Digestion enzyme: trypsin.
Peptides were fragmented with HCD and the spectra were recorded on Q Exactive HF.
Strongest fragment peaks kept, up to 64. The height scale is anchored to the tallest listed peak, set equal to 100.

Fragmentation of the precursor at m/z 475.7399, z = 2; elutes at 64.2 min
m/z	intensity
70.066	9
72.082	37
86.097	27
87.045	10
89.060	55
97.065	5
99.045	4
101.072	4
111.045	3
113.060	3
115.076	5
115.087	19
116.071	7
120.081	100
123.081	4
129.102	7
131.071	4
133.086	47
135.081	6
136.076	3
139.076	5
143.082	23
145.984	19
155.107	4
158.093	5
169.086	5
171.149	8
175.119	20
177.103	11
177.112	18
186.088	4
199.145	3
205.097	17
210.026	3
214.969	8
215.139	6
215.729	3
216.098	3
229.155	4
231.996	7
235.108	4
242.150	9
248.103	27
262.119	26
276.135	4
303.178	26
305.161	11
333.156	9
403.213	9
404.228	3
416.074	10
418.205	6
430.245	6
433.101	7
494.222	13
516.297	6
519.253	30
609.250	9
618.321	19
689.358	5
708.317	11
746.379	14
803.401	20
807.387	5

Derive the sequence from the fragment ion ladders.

Converting the precursor at m/z 475.7399 (2+) to neutral mass gives 949.465 Da.

y series, read from the C-terminus, starting from water plus a proton (19.018):
y1 175.119: +156.101 = R
y(n) 303.178: +128.059 = maybe Q, or A + G; order not shown
y(n) 418.205: +115.027 = D
y(n) 519.253: +101.048 = T
y(n) 618.321: +99.068 = V
y(n) 689.358: +71.037 = A
y(n) 746.379: +57.021 = G
y(n) 803.401: +57.022 = G
Taking the last y ion from MH+ leaves 147.07 = F

b ions: N-terminus first, starting mass one proton (1.007):
b2 205.097: +204.090 = maybe F + G; order not shown
b3 262.119: +57.022 = G
b4 333.156: +71.037 = A

Together the steps give FGGAVTD[128.059 Da]R, with each open stretch written as its mass.

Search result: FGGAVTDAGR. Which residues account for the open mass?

Gap 128.059 -> AG (128.059)
Peptide mass: 949.462 Da (calculated).

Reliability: secure
Annotation: {"72.082": "Imm-V", "120.081": "Imm-F", "158.093": "y1-17", "175.119": "y1", "177.103": "a2", "186.088": "internal GGA", "205.097": "b2", "262.119": "b3", "303.178": "y3", "305.161": "a4", "333.156": "b4", "418.205": "y4", "519.253": "y5", "618.321": "y6", "689.358": "y7", "746.379": "y8", "803.401": "y9"}